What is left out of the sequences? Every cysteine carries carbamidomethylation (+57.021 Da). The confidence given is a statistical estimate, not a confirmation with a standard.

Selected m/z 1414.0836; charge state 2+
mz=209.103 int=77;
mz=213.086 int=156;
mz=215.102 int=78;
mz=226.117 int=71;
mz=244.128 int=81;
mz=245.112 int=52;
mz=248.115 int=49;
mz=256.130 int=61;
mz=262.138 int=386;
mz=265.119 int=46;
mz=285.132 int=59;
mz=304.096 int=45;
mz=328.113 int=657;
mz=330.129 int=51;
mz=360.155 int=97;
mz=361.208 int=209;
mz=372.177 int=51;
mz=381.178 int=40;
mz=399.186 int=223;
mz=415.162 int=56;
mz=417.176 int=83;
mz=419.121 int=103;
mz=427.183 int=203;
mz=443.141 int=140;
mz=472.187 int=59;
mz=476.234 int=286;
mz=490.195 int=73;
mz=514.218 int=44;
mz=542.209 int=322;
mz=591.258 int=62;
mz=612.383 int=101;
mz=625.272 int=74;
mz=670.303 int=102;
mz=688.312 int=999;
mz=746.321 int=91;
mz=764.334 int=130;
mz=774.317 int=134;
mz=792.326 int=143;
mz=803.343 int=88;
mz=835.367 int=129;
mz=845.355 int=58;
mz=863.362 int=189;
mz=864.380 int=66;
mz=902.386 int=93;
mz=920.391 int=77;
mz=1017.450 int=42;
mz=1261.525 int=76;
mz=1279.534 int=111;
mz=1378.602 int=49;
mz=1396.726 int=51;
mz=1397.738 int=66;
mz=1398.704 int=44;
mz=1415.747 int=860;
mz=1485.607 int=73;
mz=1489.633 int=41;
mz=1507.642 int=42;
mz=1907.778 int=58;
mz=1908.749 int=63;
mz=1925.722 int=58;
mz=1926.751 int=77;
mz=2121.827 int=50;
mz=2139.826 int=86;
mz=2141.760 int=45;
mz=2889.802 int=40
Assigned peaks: 262.14 -> y2+ +DK, 361.21 -> y3+ +V, 476.23 -> y4+ +D, 591.26 -> y5+ +D, 688.31 -> y6+ +P, 803.34 -> y7+ +D, 1907.78 -> y16+, 792.33 -> b7+, 863.36 -> b8+ +A, 920.39 -> b9+ +G, 1017.45 -> b10+ +P, 1279.53 -> b12+ +FD, 1378.60 -> b13+ +V, 1507.64 -> b14+ +E, 244.13 -> y2-H2O+, 245.11 -> y2-NH3+, 670.30 -> y6-H2O+, 490.20 -> b5-H2O+, 774.32 -> b7-H2O+, 845.36 -> b8-H2O+, 902.39 -> b9-H2O+, 1261.53 -> b12-H2O+, 1489.63 -> b14-H2O+, 2121.83 -> b19-H2O+, 764.33 -> a7+, 835.37 -> a8+, 209.10 -> internal HA, 213.09 -> internal DP, 215.10 -> internal DV, 226.12 -> internal AGP, 265.12 -> internal YT, 285.13 -> internal FH, 304.10 -> internal CE(me), 328.11 -> internal DPD, 330.13 -> internal DVD, 360.16 -> internal PFD, 417.18 -> internal GPFD, 419.12 -> internal CE(me)D, 427.18 -> internal DVDP, 443.14 -> internal DPDD, 542.21 -> internal PDDVD
Possible sequences:
  EGYTGFHAGPFDVECE(me)DVDPDDVDK - 0.75
  EGYTGFHAGPFDVECED(me)VDPDDVDK - 0.15

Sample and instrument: The peptides result from digestion with trypsin. Spectra were acquired by HCD fragmentation.